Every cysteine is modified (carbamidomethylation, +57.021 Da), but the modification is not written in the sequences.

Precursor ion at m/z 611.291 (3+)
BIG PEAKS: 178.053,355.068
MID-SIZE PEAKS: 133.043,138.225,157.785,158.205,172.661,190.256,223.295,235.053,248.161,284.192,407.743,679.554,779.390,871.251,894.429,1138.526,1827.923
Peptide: IAVYSCPFDGMITETK
Certainty: 0.90
Molecular formula: C81H126N18O26S2 | Bonds covered: 5 of 15 | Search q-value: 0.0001 | Organism: Homo sapiens | Observed mass: 1830.851 Da
What each peak is: 248.161 (y2); 779.390 (y7); 894.429 (y8); 1138.526 (y10); 284.192 (b3); 133.043 (C(cam) immonium)

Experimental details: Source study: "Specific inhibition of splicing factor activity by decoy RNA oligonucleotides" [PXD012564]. Source organism: Homo sapiens. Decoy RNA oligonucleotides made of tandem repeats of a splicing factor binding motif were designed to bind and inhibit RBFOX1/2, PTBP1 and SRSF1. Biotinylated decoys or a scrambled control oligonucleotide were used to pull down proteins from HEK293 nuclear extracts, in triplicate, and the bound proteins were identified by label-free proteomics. Sample conditions: strain: HEK293; material: nuclear extract; extract: biotinylated RNA oligonucleotide pull-down. The protein sample was treated with trypsin for digestion. The mass spectrometer used for acquisition was Q Exactive. The software merged each recognised isotope cluster into one peak at charge 1.